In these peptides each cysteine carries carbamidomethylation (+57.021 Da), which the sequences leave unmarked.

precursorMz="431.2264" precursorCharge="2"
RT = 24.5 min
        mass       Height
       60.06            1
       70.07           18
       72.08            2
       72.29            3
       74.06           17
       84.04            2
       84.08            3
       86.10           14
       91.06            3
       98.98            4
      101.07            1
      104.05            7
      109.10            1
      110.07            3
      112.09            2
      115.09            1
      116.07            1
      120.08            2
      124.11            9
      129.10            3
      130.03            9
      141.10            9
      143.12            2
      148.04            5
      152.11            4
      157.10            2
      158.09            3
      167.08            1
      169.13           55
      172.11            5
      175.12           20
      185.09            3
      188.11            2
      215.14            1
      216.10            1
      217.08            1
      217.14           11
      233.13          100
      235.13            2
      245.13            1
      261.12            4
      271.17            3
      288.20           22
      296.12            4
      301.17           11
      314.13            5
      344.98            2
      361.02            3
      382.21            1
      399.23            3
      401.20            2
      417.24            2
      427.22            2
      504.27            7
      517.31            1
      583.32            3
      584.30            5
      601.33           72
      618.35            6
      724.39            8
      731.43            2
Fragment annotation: 70.07 Imm-P, 84.04 Imm-E-H2O, 86.10 Imm-L/I, 104.05 Imm-M, 112.09 Imm-R-NH3, 157.10 internal-PS-CO, 158.09 y1-NH3, 167.08 internal-PS-H2O, 175.12 y1, 185.09 internal-PS, 217.08 internal-SE, 233.13 a2, 261.12 b2, 271.17 y2-NH3, 288.20 y2, 296.12 internal-PSE-H2O, 301.17 y5++, 314.13 internal-PSE, 399.23 parent-CH4SO++, 417.24 y3, 427.22 internal-IPSE, 504.27 y4, 583.32 y5-H2O, 584.30 y5-NH3, 601.33 y5
Possible identities:
- M[Oxidation]IPSELR	99%
Mods: oxidation on M1
Molecular formula: C36H64N10O12S
Calculated mass: 860.4426 Da
Precursor mass error: -5.0 ppm
Cleavages seen: 5 of 6
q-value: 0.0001
Measured neutral mass: 860.438 Da
Order taken from the database: M1-I2

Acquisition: The analysed material came from Nitrospira moscoviensis. Recorded for this sample: run type: fraction series; strain: M-1; genome: NZ_CP011801.1; material: cells; medium: NOB mineral salts medium with nitrite; setting: membrane bioreactor, steady state; extract: soluble protein fraction, high pH reversed-phase fractionated; fraction: high pH fraction 4. Digestion enzyme: trypsin. Instrument of acquisition: Q Exactive.